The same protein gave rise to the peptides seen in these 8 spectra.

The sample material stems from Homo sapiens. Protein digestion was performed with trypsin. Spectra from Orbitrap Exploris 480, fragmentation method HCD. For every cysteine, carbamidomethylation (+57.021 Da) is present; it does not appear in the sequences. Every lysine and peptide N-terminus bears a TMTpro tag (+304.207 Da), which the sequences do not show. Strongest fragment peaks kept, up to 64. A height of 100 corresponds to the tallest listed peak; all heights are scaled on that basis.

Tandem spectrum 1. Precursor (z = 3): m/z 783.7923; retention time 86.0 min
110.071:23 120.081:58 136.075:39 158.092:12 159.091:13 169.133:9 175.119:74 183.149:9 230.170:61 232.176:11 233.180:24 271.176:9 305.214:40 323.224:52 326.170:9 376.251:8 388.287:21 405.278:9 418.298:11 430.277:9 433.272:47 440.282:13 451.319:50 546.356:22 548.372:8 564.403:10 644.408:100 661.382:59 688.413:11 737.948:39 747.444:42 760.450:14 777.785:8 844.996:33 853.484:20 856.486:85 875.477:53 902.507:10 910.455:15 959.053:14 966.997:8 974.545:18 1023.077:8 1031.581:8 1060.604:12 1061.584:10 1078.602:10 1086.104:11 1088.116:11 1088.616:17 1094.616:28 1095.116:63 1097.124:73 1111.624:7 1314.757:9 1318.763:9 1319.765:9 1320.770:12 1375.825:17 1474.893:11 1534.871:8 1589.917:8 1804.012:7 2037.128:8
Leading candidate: QIDVDVSKPDLTAALR (very high)
Ion assignments:
644.408 → y6
856.486 → y8
175.119 → y1
661.382 → b3
875.477 → b5
433.272 → b1
747.444 → b8 2+
305.214 → cleaved tag
737.948 → y11 2+
844.996 → y13 2+
546.356 → b2
853.484 → b10 2+
974.545 → b6
1375.825 → y10
760.450 → b4
959.053 → y15 2+
158.092 → y1-NH3
1474.893 → y11
688.413 → y10 2+
1061.584 → b7
902.507 → y14 2+
430.277 → y4
271.176 → y2-NH3
326.170 → internal-PDL
405.278 → a1
1023.077 → b14-NH3 2+
1031.581 → b14 2+
1589.917 → y12
777.785 → prec-H2O 3+
1804.012 → y14

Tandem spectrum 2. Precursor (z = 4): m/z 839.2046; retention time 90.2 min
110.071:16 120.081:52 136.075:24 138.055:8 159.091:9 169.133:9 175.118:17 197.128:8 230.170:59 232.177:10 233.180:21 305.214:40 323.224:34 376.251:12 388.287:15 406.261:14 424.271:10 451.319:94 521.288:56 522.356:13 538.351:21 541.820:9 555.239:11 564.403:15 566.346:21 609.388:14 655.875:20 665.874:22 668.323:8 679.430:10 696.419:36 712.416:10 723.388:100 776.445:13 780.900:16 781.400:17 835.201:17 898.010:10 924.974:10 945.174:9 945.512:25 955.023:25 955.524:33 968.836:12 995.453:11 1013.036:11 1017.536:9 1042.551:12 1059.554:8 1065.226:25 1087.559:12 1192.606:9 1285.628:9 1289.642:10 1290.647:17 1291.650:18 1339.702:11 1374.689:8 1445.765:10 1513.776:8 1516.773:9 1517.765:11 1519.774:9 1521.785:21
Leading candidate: TN[Deamidated]EKVELQELN[Deamidated]DRFANYIDK (very high)
Ion assignments:
723.388 → y9 2+
451.319 → y1
521.288 → b2
120.081 → F immonium
305.214 → cleaved tag
955.524 → b11 2+ isotope
945.512 → y18 3+ isotope
955.023 → b11 2+
136.075 → Y immonium
665.874 → y8 2+
566.346 → y2
655.875 → b6 2+
781.400 → y10 2+ isotope
780.900 → y10 2+
406.261 → b1
776.445 → b8 2+
679.430 → y3
712.416 → b7 2+
1445.765 → y9
945.174 → y18 3+
541.820 → b4 2+

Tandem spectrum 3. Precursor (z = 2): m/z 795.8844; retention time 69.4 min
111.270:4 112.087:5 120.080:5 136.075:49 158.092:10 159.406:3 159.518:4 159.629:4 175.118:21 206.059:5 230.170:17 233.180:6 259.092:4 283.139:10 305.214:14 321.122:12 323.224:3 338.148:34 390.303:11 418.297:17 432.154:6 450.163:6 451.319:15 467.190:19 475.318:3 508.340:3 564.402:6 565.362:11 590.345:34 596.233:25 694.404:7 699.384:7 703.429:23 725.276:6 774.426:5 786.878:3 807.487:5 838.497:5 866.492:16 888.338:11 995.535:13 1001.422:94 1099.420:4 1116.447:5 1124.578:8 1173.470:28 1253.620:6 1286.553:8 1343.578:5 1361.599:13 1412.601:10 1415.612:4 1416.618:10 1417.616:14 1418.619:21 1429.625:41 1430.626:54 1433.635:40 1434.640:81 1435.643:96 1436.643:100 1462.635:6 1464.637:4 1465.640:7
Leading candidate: LGDLYEEEM[Dioxidation]R (high)
Ion assignments:
1001.422 → y7
136.075 → Y immonium
338.148 → y2
590.345 → b3
1173.470 → y9
596.233 → y4
703.429 → b4
175.118 → y1
467.190 → y3
418.297 → b1
866.492 → b5
305.214 → cleaved tag
995.535 → b6
321.122 → y2-NH3
888.338 → y6
390.303 → a1
158.092 → y1-NH3
1124.578 → b7
1253.620 → b8
725.276 → y5
450.163 → y3-NH3
1116.447 → y8
112.087 → R-NH3 immonium
838.497 → a5
1099.420 → y8-NH3
259.092 → internal-EE
475.318 → b2
786.878 → prec-H2O 2+

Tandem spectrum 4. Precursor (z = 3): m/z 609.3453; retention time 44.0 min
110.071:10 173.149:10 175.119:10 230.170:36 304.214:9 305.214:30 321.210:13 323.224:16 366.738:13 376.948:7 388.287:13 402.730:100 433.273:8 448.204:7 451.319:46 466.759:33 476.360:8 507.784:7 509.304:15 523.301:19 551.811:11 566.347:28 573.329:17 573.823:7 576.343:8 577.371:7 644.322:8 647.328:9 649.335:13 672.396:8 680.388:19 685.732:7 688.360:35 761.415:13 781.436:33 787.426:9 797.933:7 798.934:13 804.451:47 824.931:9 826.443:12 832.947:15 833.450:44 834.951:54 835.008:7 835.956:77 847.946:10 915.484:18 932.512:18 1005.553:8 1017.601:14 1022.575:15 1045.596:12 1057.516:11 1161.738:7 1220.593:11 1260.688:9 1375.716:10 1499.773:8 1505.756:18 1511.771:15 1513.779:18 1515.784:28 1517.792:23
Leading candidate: RQ[Deamidated]VDQLTNDK (very high)
Ion assignments:
402.730 → b4 2+
804.451 → b4
451.319 → y1
688.360 → b9 2+
466.759 → b5 2+
781.436 → y4
305.214 → cleaved tag
566.347 → y2
680.388 → y3
523.301 → b6 2+
915.484 → b5-NH3
932.512 → b5
573.329 → b2-NH3
1022.575 → y6
1017.601 → a6
1045.596 → b6
1375.716 → b9
1260.688 → b8
787.426 → b4-NH3
1005.553 → y6-NH3
672.396 → b3-NH3
573.823 → b7 2+

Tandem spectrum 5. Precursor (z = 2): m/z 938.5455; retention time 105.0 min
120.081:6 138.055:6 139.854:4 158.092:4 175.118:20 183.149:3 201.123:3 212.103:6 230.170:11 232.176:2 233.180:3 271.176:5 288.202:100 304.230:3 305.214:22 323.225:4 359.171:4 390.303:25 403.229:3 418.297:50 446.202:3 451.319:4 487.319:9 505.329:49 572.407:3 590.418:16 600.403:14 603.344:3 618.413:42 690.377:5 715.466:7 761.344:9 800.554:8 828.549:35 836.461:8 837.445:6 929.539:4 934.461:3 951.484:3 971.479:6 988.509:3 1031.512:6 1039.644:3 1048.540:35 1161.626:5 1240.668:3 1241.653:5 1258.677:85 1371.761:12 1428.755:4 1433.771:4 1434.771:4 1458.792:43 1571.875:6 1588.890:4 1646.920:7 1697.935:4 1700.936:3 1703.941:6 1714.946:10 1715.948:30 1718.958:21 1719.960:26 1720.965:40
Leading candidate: ISLPLPNFSSLN[Deamidated]LR (very high)
Ion assignments:
288.202 → y2
1258.677 → y11
418.297 → b1
505.329 → b2
1458.792 → y13
618.413 → b3
828.549 → b5
1048.540 → y9
390.303 → a1
305.214 → cleaved tag
175.118 → y1
590.418 → a3
600.403 → b3-H2O
1371.761 → y12
487.319 → b2-H2O
800.554 → a5
715.466 → b4
120.081 → F immonium
212.103 → internal-PN
837.445 → y7
1031.512 → y9-NH3
1241.653 → y11-NH3
690.377 → y6
271.176 → y2-NH3
1161.626 → y10
1588.890 → b12
929.539 → prec-H2O 2+
359.171 → internal-PNF
158.092 → y1-NH3
603.344 → y5
1240.668 → y11-H2O
934.461 → y8-NH3
1039.644 → b7
403.229 → y3
446.202 → internal-PNFS
951.484 → y8
201.123 → internal-SL

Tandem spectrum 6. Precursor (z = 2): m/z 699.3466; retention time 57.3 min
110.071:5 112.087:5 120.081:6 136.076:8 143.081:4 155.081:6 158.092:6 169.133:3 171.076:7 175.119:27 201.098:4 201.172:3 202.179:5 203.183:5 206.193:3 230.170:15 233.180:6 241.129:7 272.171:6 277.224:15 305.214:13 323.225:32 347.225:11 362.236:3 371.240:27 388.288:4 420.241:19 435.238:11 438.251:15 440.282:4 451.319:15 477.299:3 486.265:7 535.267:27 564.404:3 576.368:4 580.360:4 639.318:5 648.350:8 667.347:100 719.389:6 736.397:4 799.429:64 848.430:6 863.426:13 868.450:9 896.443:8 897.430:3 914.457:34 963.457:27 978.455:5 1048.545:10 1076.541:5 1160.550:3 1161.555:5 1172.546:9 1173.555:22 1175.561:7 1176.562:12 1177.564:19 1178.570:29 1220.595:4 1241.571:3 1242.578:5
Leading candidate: DN[Deamidated]LAEDIM[Oxidation]R (very high)
Ion assignments:
667.347 → prec-CH4SO 2+
799.429 → y7-CH4SO
914.457 → y8-CH4SO
963.457 → b6
535.267 → b2
371.240 → y3-CH4SO
175.119 → y1
420.241 → b1
863.426 → y7
305.214 → cleaved tag
435.238 → y3
1048.545 → a7
648.350 → b3
486.265 → y4-CH4SO
848.430 → b5
719.389 → b4
158.092 → y1-NH3
978.455 → y8
1076.541 → b7
112.087 → R-NH3 immonium

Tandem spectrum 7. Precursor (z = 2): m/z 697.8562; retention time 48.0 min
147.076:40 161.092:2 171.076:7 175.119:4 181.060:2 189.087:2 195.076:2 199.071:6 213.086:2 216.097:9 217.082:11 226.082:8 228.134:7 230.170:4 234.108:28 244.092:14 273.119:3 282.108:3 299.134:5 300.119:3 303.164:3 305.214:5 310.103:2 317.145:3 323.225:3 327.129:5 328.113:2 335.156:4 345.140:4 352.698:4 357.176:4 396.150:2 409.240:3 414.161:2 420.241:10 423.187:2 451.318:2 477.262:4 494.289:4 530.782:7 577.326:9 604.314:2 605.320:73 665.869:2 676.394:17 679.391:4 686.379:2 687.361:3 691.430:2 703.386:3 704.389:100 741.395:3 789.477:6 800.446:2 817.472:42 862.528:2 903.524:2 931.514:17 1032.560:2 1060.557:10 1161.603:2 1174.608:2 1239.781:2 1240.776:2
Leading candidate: DGQVINETSQ (very high)
Ion assignments:
704.389 → b4
605.320 → b3
817.472 → b5
147.076 → y1
234.108 → y2
676.394 → a4
931.514 → b6
244.092 → internal-NE
217.082 → y2-NH3
420.241 → b1
1060.557 → b7
216.097 → y2-H2O
577.326 → a3
226.082 → internal-NE-H2O
171.076 → internal-TS-H2O
228.134 → internal-QV
789.477 → a5
327.129 → internal-NET-H2O
305.214 → cleaved tag
345.140 → internal-NET
477.262 → b2
335.156 → y3
357.176 → internal-INE
317.145 → y3-H2O
687.361 → b4-NH3
1161.603 → b8
189.087 → internal-TS
1032.560 → a7
161.092 → internal-TS-CO
686.379 → b4-H2O
903.524 → a6
800.446 → b5-NH3

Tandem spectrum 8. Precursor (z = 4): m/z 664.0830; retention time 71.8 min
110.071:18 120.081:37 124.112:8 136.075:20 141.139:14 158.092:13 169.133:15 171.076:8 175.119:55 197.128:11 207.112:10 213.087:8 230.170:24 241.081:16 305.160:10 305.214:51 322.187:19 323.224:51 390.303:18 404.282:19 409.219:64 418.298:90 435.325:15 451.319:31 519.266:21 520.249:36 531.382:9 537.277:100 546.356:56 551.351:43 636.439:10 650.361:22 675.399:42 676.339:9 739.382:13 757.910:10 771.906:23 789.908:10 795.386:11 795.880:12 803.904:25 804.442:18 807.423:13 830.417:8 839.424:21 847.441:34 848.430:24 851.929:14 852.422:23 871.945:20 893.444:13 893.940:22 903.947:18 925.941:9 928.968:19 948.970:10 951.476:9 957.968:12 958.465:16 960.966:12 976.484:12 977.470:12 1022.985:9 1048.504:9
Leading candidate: LQEEM[Oxidation]LQREEAENT[Dehydrated]LQSFR (high)
Ion assignments:
537.277 → y4
418.298 → b1
409.219 → y3
546.356 → b2
175.119 → y1
305.214 → cleaved tag
675.399 → b3
120.081 → F immonium
520.249 → y4-NH3
847.441 → y7
803.904 → b10 2+
650.361 → y5
519.266 → y4-H2O
839.424 → b11 2+
322.187 → y2
804.442 → b4
390.303 → a1
903.947 → b12 2+
958.465 → y8-H2O
169.133 → internal-T[Dehydrated]L-CO
851.929 → y14 2+
158.092 → y1-NH3
739.382 → b9 2+
976.484 → y8
960.966 → b13 2+
197.128 → internal-T[Dehydrated]L
795.386 → y13 2+
305.160 → y2-NH3
951.476 → b5
830.417 → y7-NH3

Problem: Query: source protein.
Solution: Vimentin (VIM, P08670).

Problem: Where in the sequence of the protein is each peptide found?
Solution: TNEKVELQELNDRFANYIDK (101-120), LGDLYEEEMR (146-155), RQVDQLTNDK (159-168), DNLAEDIMR (176-184), LQEEMLQREEAENTLQSFR (189-207), QIDVDVSKPDLTAALR (255-270), ISLPLPNFSSLNLR (411-424), DGQVINETSQ (451-460).

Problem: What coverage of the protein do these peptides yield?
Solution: They cover 108 of 466 residues (23%).